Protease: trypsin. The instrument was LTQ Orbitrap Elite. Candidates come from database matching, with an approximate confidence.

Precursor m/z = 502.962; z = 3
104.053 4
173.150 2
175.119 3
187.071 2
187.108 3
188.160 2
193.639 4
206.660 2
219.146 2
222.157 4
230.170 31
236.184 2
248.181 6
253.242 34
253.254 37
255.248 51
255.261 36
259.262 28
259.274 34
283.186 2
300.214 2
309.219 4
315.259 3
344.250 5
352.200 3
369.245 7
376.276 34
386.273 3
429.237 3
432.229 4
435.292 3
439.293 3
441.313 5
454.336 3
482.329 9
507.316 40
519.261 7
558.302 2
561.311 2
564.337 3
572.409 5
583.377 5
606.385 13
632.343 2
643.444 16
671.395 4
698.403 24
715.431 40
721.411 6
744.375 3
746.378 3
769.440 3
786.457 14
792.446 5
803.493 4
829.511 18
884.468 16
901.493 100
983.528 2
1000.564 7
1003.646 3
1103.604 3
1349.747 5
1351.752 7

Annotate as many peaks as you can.
y1 +K[+229.1629]: 376.276
y2 +M: 507.316
y3 +V: 606.385
y4 +D: 721.411
y5 +A: 792.446
y8^2 +LTD: 561.311
b1 +[+229.1629]-R: 386.273
b1^2: 193.639
b4 +LTD: 715.431
b6 +AD: 901.493
b7 +V: 1000.564
y4-H2O^2: 352.200
y8-H2O: 1103.604
b2-NH3: 482.329
b3-NH3: 583.377
b4-NH3: 698.403
b5-NH3: 769.440
b6-NH3: 884.468
b7-NH3: 983.528
a3: 572.409
int(DA): 187.071
imm(M): 104.053
whole tag: 230.170

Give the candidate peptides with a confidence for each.
[+229.1629]-RLTDADVMK[+229.1629]
P(correct): 0.99
Lower-ranked matches: -